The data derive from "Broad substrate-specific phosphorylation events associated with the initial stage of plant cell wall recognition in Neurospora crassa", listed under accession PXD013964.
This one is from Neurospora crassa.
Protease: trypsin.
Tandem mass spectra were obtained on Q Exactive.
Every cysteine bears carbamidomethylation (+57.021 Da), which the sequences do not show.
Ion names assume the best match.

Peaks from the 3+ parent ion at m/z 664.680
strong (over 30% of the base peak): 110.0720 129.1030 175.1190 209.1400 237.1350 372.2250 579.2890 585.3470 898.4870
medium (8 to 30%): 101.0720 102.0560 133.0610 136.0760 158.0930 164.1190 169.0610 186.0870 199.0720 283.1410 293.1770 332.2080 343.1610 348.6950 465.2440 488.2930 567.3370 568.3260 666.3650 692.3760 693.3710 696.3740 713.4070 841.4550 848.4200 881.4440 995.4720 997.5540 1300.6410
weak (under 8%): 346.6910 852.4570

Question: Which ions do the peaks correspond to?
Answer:
| m/z | ion |
|---|---|
| 101.0720 | imm Q |
| 102.0560 | imm E |
| 110.0720 | imm H |
| 158.0930 | y1-NH3 |
| 175.1190 | y1 |
| 186.0870 | internal-GQ |
| 209.1400 | a2 |
| 237.1350 | b2 |
| 283.1410 | internal-QPG |
| 293.1770 | y5++ |
| 332.2080 | b3-H2O |
| 343.1610 | internal-IDN |
| 346.6910 | b6++ |
| 348.6950 | y6-NH3++ |
| 465.2440 | b4 |
| 488.2930 | y4 |
| 568.3260 | y5-NH3 |
| 579.2890 | b5 |
| 585.3470 | y5 |
| 692.3760 | b6 |
| 696.3740 | y6-NH3 |
| 713.4070 | y6 |
| 841.4550 | y7 |
| 848.4200 | b8-H2O |
| 898.4870 | y8 |
| 995.4720 | b9 |
| 997.5540 | y9 |

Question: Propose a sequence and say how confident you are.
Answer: {"HVIDNLSSEVGQQPGQKR": 0.99}

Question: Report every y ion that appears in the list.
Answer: y1, y4, y5, y6, y7, y8 and y9.